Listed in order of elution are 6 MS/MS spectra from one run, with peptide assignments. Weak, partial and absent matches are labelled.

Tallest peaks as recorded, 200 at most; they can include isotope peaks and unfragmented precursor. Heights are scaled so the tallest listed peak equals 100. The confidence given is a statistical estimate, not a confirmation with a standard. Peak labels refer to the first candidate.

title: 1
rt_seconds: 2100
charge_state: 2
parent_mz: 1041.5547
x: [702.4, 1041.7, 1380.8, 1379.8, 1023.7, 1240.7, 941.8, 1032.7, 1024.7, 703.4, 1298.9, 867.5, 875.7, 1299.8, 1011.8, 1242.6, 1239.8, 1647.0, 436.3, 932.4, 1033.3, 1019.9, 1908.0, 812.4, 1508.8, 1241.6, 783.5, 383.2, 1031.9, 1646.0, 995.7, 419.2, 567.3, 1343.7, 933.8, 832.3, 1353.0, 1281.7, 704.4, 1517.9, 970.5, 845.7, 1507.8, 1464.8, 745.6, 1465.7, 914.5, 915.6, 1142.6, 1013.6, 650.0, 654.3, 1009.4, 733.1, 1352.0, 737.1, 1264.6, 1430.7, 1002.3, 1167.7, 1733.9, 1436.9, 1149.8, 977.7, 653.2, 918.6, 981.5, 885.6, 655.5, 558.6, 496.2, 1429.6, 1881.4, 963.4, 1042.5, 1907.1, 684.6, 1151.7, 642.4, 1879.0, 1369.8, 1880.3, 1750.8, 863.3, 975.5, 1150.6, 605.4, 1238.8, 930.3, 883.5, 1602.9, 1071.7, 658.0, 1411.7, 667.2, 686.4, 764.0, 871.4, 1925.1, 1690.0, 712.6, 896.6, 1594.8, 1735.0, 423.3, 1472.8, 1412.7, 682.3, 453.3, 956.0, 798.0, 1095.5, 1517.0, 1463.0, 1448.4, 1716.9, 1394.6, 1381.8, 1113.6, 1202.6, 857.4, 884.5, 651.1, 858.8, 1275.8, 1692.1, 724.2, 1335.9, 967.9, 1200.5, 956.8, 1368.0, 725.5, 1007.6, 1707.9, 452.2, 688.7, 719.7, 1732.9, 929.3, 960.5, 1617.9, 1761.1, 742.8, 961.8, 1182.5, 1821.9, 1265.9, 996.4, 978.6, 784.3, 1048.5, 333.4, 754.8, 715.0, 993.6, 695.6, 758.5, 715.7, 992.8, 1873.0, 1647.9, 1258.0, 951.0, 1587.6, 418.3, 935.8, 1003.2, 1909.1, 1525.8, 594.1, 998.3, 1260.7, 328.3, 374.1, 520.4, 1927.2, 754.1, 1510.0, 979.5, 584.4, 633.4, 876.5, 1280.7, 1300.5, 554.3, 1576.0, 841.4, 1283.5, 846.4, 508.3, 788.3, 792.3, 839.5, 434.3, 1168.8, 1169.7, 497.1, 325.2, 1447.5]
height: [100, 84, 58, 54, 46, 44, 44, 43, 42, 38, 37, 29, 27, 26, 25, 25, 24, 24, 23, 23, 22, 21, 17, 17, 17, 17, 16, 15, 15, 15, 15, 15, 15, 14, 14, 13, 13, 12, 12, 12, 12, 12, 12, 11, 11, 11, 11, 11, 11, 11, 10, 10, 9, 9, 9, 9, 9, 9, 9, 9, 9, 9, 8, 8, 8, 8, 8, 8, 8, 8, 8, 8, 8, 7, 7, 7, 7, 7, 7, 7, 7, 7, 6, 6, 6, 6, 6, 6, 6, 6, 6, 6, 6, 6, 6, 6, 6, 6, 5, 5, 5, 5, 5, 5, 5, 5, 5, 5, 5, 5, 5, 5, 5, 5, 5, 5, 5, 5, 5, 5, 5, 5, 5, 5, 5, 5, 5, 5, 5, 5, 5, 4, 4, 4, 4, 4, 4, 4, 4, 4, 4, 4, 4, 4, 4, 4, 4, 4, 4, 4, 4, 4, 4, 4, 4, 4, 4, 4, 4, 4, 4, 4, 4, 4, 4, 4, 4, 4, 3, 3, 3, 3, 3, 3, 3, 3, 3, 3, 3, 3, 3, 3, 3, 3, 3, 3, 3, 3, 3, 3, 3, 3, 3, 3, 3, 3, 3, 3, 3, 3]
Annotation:
y3 436.3
y5 702.4
y7 932.4
y10 1298.9
y10(2+) 650.0
y14(2+) 875.7
b7 783.5
b9 993.6
b10 1149.8
b12 1379.8
b14 1646.0
b16 1907.1
y3-NH3 419.2
y7-H2O 914.5
y10-H2O 1280.7
y10-NH3 1281.7
b9-H2O 975.5
y5+i 703.4
b7+i 784.3
y10+i 1299.8
b12+i 1380.8
Sequence: FAIPKPEPLRTEHENFR selected as M+1 0.85; none of these 0.15
Modifications: none | Neutral mass: 2081.095 Da (M+1 peak)

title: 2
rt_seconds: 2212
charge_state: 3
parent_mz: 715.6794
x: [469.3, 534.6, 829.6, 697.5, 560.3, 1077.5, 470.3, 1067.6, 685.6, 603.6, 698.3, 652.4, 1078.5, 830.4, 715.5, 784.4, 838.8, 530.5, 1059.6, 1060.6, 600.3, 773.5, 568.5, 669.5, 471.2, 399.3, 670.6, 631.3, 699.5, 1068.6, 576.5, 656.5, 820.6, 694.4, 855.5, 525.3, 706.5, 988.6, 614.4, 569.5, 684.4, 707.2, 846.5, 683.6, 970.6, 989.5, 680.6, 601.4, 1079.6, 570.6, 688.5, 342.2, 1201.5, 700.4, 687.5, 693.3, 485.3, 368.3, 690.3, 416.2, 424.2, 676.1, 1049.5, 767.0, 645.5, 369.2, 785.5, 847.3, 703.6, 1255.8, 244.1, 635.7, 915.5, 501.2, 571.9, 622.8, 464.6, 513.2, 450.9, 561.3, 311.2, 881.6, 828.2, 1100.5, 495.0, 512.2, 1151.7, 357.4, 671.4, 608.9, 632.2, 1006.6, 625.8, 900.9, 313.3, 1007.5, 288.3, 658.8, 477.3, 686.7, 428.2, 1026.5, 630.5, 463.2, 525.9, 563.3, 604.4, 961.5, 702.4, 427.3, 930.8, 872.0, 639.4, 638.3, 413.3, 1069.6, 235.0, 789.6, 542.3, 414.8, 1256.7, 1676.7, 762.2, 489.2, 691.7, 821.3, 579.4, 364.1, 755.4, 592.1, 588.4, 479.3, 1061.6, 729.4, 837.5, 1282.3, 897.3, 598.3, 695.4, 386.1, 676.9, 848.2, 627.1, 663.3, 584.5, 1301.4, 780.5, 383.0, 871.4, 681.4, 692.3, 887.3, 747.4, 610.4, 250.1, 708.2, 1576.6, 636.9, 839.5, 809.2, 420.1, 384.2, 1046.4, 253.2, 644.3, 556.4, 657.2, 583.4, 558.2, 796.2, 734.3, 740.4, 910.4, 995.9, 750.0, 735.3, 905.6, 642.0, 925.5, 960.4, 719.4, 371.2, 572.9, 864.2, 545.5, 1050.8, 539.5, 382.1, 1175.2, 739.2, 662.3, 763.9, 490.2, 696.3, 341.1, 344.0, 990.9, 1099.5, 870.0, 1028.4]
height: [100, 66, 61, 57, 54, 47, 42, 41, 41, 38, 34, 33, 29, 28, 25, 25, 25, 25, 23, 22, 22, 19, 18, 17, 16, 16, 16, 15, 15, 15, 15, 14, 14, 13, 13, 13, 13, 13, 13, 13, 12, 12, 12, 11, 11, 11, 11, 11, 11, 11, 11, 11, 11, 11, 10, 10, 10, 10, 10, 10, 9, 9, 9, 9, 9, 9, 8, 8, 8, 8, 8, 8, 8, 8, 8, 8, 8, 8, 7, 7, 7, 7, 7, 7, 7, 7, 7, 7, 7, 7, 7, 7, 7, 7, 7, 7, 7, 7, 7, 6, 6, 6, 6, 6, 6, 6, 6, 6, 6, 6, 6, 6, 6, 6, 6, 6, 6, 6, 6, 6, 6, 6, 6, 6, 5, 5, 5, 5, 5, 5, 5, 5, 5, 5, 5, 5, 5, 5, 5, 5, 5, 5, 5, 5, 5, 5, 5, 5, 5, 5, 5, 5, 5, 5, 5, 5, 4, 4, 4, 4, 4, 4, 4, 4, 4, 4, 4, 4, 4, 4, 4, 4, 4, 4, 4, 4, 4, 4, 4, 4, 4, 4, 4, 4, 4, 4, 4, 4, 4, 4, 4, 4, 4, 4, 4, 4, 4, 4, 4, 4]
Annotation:
y2 244.1
y4 469.3
y5 568.5
y6 669.5
y7 784.4
y8 855.5
y9 970.6
y10 1067.6
y10(2+) 534.6
b7 600.3
b8 747.4
b12 1077.5
b14(2+) 645.5
y6-NH3 652.4
y8-H2O 837.5
y10-H2O 1049.5
y14-H2O(2+) 690.3
b5-H2O 368.3
b12-H2O(2+) 530.5
b18-H2O(2+) 829.6
y4+i 470.3
b7+i 601.4
y7+i 785.5
y10+i 1068.6
b12+i 1078.5
Sequence: AGGTVDVM[+15.9949]TGTAPDADTVPQPK selected as M+1 0.99
Modifications: oxidation on M8 | Neutral mass: 2144.016 Da (M+1 peak)

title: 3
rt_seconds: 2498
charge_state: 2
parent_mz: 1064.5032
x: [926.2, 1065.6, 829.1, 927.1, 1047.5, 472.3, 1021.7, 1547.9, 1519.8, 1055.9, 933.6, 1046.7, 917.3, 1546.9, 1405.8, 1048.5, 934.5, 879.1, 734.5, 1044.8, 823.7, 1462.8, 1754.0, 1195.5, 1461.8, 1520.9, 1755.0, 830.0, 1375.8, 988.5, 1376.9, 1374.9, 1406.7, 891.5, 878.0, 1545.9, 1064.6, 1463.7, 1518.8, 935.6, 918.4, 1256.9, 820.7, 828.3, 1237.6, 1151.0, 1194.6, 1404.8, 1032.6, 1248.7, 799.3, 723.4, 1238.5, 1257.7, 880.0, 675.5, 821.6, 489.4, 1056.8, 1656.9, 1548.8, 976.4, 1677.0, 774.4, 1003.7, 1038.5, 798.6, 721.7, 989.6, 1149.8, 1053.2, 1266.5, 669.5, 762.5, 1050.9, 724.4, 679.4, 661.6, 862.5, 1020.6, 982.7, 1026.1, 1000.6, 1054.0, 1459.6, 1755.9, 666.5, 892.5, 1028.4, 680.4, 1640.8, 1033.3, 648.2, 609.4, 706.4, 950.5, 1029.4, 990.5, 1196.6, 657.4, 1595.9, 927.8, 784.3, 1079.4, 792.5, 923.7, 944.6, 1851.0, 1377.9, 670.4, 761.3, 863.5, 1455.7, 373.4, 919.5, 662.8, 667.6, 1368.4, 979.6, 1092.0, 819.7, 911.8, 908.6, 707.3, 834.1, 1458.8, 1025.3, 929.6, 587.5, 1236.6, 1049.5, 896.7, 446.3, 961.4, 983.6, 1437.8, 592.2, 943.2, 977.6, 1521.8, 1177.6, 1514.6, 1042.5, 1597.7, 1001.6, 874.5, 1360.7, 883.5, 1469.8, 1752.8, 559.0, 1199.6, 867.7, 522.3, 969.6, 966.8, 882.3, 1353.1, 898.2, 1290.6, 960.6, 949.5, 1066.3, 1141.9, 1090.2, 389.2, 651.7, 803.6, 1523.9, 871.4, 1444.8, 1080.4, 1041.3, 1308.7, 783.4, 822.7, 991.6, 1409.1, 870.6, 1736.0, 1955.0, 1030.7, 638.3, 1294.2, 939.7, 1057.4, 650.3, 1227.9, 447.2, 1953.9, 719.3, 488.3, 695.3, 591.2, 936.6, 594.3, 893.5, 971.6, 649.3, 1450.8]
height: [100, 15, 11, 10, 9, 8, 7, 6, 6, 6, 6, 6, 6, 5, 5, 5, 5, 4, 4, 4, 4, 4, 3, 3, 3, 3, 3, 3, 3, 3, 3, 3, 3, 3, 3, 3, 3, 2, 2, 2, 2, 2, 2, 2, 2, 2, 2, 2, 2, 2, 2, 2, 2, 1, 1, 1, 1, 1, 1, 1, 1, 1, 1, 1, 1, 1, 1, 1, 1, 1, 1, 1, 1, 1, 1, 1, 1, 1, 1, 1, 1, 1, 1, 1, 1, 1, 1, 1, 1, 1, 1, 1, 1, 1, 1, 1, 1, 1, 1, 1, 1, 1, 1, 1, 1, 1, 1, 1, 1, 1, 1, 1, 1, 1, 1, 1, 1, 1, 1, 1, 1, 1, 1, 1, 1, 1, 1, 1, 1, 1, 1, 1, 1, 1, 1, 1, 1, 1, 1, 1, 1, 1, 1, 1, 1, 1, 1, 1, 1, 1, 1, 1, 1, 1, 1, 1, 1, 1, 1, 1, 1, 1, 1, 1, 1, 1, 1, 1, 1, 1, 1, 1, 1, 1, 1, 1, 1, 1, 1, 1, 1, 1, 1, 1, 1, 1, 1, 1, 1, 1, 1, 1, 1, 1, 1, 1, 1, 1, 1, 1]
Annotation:
y8 933.6
y14 1461.8
y15 1518.8
b4 472.3
b9 891.5
b9+i 892.5
Sequence: YNPPHGGPASTDATSWIAER selected as M+1 0.80; YN[+0.9840]PPHGGPASTDATSWIAER 0.10
The 1 Da shift has two readings: isotope or deamidation.
Neutral mass: 2126.992 Da (M+1 peak)

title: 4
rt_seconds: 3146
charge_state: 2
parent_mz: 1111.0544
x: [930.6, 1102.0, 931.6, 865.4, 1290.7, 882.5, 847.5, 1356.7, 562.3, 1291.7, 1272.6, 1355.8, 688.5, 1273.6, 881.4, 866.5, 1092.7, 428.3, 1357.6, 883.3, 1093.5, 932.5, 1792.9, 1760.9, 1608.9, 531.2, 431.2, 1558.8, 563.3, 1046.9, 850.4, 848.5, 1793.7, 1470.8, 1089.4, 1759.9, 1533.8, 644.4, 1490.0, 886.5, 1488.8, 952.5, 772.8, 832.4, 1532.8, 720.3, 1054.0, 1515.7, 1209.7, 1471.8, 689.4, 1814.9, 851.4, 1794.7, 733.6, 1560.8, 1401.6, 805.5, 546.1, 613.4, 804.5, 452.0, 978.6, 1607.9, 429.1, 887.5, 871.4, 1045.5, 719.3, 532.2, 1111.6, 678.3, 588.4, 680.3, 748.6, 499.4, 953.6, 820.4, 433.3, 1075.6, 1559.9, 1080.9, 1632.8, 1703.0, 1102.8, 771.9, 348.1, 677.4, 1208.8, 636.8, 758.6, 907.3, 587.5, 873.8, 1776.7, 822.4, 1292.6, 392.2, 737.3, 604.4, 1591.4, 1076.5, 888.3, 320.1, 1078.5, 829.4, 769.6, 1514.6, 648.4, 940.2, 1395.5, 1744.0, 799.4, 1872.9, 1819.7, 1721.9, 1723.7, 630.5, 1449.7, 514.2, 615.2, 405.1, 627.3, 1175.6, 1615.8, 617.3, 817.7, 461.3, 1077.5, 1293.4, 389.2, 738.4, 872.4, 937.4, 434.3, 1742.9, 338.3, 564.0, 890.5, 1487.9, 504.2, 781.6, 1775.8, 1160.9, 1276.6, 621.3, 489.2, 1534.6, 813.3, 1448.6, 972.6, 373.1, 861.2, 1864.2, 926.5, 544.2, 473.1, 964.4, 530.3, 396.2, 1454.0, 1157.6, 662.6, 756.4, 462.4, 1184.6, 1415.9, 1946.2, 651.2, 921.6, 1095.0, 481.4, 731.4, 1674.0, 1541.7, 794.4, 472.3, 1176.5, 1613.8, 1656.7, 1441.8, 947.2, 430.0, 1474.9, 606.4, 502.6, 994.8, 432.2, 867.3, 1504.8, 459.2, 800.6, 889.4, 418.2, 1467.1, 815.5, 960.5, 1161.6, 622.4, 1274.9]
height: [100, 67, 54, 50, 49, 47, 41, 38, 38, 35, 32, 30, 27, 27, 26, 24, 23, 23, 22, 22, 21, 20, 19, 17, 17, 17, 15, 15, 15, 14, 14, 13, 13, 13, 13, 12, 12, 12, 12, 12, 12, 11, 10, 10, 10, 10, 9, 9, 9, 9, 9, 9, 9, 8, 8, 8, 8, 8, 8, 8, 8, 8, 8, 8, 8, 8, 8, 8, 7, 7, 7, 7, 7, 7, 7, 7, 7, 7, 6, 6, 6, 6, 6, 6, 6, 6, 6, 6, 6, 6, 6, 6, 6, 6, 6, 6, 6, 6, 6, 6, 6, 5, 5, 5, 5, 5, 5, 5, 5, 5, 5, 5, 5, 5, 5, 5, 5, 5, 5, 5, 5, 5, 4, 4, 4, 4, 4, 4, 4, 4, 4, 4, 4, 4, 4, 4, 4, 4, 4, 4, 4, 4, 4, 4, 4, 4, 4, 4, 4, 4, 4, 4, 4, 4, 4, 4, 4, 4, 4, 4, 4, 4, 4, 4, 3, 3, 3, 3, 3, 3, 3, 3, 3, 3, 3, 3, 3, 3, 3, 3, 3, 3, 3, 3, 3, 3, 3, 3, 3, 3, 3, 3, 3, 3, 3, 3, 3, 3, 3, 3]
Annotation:
y5 587.5
y6 688.5
y8 930.6
y10 1208.8
y11 1355.8
y12 1470.8
y13 1607.9
y14(2+) 882.5
b5 613.4
b7 865.4
b9 1175.6
b10 1290.7
b12 1532.8
y4-H2O 472.3
b6-NH3 733.6
b7-H2O 847.5
b9-H2O 1157.6
b10-H2O 1272.6
b12-NH3 1515.7
b13-H2O 1615.8
b15-NH3 1814.9
precursor-H2O(2+) 1102.0
y6+i 689.4
b7+i 866.5
y8+i 931.6
b9+i 1176.5
b10+i 1291.7
y12+i 1471.8
Sequence: EVLDRHDFYDIETPTLTR selected as M+1 0.99
Modifications: none | Protein's organism: Cutibacterium granulosum | Neutral mass: 2220.094 Da (M+1 peak)

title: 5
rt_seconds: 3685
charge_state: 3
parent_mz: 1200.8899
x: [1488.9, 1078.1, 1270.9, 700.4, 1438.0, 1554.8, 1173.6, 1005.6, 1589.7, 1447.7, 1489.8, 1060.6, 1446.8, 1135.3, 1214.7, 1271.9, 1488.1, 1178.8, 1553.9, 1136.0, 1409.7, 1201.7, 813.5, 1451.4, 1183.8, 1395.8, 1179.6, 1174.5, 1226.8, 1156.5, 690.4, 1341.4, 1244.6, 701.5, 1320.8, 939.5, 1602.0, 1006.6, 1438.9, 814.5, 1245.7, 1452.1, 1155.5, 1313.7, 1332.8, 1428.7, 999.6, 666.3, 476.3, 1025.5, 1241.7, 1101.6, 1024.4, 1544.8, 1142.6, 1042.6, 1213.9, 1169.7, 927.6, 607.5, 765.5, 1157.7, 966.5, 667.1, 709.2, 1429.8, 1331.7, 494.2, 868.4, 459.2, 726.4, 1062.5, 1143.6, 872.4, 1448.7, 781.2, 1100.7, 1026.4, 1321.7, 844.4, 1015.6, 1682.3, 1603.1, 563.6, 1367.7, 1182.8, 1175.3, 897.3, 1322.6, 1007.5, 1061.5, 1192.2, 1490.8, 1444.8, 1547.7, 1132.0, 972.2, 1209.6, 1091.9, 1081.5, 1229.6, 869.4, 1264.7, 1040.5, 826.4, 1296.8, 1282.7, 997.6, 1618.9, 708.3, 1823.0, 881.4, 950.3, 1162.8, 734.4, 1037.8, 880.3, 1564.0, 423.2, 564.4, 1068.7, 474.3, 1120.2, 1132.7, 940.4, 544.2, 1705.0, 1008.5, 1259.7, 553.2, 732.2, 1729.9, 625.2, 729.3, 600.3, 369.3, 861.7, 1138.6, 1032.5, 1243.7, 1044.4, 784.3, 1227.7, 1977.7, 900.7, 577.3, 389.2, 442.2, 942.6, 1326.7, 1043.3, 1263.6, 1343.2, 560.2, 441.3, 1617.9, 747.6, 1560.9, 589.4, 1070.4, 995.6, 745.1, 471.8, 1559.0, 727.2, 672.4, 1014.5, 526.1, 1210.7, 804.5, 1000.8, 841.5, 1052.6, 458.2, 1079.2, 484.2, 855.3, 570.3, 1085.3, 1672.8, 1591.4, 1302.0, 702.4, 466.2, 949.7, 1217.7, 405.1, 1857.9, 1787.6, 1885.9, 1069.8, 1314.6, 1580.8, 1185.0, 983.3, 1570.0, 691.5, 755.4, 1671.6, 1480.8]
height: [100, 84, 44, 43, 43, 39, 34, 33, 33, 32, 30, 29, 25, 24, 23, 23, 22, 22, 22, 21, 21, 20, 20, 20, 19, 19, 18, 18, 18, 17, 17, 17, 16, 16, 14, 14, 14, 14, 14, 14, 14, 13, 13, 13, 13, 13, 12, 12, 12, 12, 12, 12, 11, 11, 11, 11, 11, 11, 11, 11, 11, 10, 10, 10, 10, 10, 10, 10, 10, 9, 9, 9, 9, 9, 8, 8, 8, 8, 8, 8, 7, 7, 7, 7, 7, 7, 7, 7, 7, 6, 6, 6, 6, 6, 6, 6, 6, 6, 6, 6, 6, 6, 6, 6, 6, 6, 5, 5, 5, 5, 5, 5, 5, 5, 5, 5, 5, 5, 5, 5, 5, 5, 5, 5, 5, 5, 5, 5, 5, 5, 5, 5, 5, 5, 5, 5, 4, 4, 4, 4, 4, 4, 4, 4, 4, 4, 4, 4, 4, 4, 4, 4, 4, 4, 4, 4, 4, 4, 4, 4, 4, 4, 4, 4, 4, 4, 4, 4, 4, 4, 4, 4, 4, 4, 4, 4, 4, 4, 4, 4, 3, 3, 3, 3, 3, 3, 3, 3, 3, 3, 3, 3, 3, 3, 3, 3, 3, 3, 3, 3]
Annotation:
y4 474.3
y6 700.4
y7 813.5
y8 942.6
y9 999.6
y10 1100.7
y12 1320.8
y14 1488.9
y15 1602.0
y21(2+) 1135.3
y22(2+) 1178.8
y24(2+) 1270.9
y27(2+) 1438.0
y29(2+) 1553.9
y30(2+) 1589.7
b4 423.2
b5 494.2
b7 726.4
b10 1060.6
b11 1173.6
b12 1244.6
b13 1331.7
b14 1446.8
y29-H2O(2+) 1544.8
b5-H2O 476.3
b8-H2O 765.5
b11-H2O 1155.5
b11-NH3 1156.5
b13-H2O 1313.7
b24-H2O(2+) 1241.7
b30-H2O(2+) 1554.8
b14-H2O or y27-H2O(2+) 1428.7
y6+i 701.5
b7+i 727.2
b10+i 1061.5
b11-NH3+i 1157.7
b11+i 1174.5
b13-H2O+i 1314.6
y12+i 1321.7
y14+i 1489.8
y15+i 1603.1
Sequence: STAYAMTGNYLASDPSC[+57.0215]AHIPAGYTGELPEGIER selected as M+1 0.98
Modifications: carbamidomethylation on C17 | Neutral mass: 3599.648 Da (M+1 peak)

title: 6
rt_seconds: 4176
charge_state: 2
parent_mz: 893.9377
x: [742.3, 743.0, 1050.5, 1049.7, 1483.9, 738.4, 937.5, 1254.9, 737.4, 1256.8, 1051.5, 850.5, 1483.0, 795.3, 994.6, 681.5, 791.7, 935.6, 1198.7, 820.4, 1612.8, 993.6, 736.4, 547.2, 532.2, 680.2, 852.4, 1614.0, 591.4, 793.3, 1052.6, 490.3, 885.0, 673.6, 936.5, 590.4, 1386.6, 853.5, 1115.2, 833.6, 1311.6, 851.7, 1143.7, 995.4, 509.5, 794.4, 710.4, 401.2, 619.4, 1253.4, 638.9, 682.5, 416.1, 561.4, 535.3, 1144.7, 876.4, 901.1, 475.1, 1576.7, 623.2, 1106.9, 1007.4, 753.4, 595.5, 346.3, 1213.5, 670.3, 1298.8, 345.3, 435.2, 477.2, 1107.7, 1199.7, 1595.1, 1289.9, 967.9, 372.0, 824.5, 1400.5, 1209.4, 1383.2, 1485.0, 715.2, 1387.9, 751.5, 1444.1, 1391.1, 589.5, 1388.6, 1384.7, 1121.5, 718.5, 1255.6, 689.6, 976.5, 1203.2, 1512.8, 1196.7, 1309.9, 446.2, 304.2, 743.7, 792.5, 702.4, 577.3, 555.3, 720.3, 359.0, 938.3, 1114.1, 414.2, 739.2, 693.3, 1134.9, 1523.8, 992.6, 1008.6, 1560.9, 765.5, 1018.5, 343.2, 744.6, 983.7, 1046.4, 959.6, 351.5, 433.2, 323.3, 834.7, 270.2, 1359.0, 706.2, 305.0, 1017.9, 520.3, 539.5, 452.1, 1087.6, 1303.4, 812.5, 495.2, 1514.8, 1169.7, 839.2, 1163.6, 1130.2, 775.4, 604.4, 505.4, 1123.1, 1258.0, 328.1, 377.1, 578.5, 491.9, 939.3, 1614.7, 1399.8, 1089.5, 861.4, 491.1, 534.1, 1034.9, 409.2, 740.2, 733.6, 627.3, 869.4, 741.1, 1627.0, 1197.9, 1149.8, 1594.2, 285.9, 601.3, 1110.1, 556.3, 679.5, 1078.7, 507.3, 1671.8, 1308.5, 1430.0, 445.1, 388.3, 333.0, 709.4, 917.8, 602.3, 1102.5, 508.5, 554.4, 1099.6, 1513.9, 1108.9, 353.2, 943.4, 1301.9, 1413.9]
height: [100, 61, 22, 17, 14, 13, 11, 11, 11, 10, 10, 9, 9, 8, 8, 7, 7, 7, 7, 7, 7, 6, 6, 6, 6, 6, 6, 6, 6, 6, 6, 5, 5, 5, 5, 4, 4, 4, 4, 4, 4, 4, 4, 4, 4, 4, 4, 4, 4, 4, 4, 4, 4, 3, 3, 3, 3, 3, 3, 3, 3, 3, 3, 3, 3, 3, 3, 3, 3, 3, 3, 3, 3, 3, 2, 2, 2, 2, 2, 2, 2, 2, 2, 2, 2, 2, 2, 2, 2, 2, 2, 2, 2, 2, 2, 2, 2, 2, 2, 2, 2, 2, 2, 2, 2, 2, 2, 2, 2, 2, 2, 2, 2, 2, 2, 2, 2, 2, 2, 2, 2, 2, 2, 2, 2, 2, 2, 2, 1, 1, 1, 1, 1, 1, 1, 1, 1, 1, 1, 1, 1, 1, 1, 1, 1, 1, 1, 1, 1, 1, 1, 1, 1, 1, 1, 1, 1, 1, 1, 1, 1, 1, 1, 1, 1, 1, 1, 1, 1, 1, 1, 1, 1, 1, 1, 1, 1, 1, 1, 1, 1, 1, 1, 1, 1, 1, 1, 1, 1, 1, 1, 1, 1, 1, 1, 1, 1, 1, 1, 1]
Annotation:
y3 345.3
y7 751.5
y9 935.6
y11 1049.7
y14 1384.7
b7 736.4
b8 793.3
b9 850.5
y8-H2O 820.4
a6 561.4
b9+i 851.7
y9+i 936.5
Sequence: FGVPMGFGGPSAGFMAVR selected as M+2 0.90
Modifications: none | Neutral mass: 1785.861 Da (M+2 peak)

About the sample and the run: Taxon: Cutibacterium granulosum DSM 20700. The protein sample was treated with trypsin for digestion. Mass spectrometer: Orbitrap Fusion Lumos. Fragmentation method: CID. MS2 resolution: low (0.5 m/z tolerance).